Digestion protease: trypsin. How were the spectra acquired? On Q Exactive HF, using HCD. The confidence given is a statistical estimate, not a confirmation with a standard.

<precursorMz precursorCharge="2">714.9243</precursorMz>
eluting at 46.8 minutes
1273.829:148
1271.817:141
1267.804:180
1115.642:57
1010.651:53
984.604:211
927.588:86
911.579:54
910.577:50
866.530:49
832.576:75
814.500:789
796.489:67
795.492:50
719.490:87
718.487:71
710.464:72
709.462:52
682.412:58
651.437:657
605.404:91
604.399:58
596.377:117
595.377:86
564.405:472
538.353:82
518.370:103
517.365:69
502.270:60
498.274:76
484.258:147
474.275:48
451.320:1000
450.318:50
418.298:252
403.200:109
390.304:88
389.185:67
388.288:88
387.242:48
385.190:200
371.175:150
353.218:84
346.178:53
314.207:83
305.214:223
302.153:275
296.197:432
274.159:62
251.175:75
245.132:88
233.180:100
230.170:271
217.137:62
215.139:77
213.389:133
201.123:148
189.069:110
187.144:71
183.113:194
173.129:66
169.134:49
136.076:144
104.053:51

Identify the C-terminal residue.
The residue is lysine (K).

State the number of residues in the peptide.
10 residues.

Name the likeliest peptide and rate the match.
  VTIMGIYSIK[TMTpro] 99%

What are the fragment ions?
Imm-M (104.053), Imm-Y (136.076), a2 (173.129), b2-H2O (183.113), int. TI-CO (187.144), int. MG (189.069), b2 (201.123), int. TI (215.139), int. IM-CO (217.137), int. IM (245.132), b3-H2O (296.197), int. IMG (302.153), whole tag (305.214), b3 (314.207), int. TIM (346.178), int. TIMG (403.200), y1 (451.320), a5 (474.275), b5-H2O (484.258), b5 (502.270), y2 (564.405), y3 (651.437), y4-H2O (796.489), y4 (814.500), y5 (927.588), y6 (984.604), y7 (1115.642)